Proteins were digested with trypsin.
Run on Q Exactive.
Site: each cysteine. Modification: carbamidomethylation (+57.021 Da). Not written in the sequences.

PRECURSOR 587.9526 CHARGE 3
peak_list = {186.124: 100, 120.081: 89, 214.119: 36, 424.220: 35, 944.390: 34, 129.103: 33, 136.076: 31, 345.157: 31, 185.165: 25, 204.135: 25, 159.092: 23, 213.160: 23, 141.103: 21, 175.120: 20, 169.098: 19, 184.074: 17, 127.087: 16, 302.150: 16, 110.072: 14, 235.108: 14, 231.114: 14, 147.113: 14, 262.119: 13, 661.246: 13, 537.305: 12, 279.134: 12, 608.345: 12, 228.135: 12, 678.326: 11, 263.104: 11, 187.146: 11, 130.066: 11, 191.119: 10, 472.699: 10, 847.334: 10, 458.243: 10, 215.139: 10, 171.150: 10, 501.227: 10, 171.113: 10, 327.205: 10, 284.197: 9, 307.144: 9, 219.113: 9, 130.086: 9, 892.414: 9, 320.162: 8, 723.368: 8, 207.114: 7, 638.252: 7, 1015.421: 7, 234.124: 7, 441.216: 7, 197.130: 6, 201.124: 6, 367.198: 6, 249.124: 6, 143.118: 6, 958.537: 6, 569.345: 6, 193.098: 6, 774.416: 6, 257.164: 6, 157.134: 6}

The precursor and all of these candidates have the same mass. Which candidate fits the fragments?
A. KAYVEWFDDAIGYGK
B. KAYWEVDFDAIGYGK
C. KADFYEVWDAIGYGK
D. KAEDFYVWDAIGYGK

Choice B (KAYWEVDFDAIGYGK).

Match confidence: 99%
Annotation: 147.11 (y1), 204.14 (y2), 367.20 (y3), 424.22 (y4), 537.31 (y5), 608.35 (y6), 723.37 (y7), 678.33 (b5), 892.41 (b7), 129.10 (y1-H2O), 130.09 (y1-NH3), 186.12 (y2-H2O), 120.08 (imm F), 136.08 (imm Y), 159.09 (imm W)